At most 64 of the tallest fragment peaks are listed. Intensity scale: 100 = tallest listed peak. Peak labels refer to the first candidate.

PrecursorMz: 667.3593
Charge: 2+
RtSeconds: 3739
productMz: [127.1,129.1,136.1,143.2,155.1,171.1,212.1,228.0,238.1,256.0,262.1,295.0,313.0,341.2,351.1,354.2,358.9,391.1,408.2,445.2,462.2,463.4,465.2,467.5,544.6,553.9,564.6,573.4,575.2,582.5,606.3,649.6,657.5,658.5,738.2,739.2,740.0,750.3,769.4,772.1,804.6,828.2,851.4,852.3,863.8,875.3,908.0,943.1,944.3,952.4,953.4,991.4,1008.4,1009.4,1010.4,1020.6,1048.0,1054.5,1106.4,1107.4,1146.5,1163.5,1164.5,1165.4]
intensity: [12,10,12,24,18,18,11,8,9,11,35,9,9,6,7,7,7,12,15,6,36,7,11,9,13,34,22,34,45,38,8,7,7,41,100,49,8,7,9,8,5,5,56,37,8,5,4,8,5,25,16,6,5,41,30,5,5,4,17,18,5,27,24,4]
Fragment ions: 738.2 = y6; 851.4 = y7; 739.2 = y6 M+1; 575.2 = y5; 658.5 = p-H2O 2+; 1009.4 = y9; 582.5 = y11 2+; 852.3 = y7 M+1; 462.2 = y4; 262.1 = y2; 553.9 = y10 2+; 1010.4 = y9 M+1; 1163.5 = y11; 952.4 = y8; 143.2 = a2; 1164.5 = y11 M+1; 171.1 = b2; 1106.4 = y10; 953.4 = y8 M+1; 136.1 = immonium Y; 391.1 = y3; 465.2 = b6-H2O; 228.0 = b3; 463.4 = y4 M+1; 354.2 = a5; 445.2 = y4-NH3; 991.4 = y9-H2O; 1146.5 = y11-NH3; 1054.5 = b11-H2O
Call: GLGPGTLYIAESR (high, 99%)
Mods: none | Molecular formula: C59H96N16O19 | Calculated monoisotopic mass: 1332.7038 Da | Stretches of unproven order: G1-L2, S12-R13

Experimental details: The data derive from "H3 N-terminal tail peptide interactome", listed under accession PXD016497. Derived from Xenopus laevis. Experimental condition: material: egg extract; extract: biotinylated H3.3 N-terminal tail peptide pull-down, streptavidin beads. The proteins underwent trypsin digestion. Instrument: Orbitrap Fusion; fragmentation: HCD. Low-resolution MS/MS; allow 0.5 m/z on fragment masses.